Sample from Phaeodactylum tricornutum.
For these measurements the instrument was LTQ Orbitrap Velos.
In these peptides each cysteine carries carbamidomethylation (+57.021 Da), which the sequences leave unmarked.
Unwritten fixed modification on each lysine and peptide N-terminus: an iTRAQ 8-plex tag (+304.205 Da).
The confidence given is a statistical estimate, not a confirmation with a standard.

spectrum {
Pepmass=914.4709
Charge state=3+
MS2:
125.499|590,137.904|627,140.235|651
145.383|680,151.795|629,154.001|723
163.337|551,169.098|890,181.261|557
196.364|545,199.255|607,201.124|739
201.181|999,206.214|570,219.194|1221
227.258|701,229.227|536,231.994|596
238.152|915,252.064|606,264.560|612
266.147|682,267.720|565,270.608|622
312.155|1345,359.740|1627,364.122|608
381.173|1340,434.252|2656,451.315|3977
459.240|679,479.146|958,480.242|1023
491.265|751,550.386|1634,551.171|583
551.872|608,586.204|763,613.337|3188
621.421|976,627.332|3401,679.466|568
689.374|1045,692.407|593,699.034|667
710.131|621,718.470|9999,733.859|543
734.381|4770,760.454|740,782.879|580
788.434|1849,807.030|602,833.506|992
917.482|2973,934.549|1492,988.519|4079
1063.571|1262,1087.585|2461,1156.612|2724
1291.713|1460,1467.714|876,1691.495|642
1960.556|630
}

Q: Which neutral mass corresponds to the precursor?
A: 2740.391 Da, which is the difference m/z − 1.00728 multiplied by 3.

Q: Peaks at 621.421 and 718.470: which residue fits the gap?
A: It works out to 97.049, which fits proline (P) (residue mass 97.053).

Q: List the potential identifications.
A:
  EGPTVEAVS[Phospho]PVDLETDPAVK 99%

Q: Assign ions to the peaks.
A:
- 169.10: int. PA
- 201.12: int. TV
- 312.16: int. PVD
- 359.74: y4++
- 364.12: int. VS[Phospho]P
- 434.25: b1
- 451.32: y1
- 479.15: int. S[Phospho]PVD
- 491.27: b2
- 550.39: y2
- 621.42: y3
- 689.37: b4
- 718.47: y4
- 760.45: a5
- 788.43: b5
- 833.51: y5
- 917.48: b6
- 934.55: y6
- 988.52: b7
- 1063.57: y7
- 1087.59: b8
- 1156.61: b9-H3PO4
- 1291.71: y9

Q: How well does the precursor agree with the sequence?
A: The theoretical value, m/z 914.4751, yields a relative error of -4.5 ppm.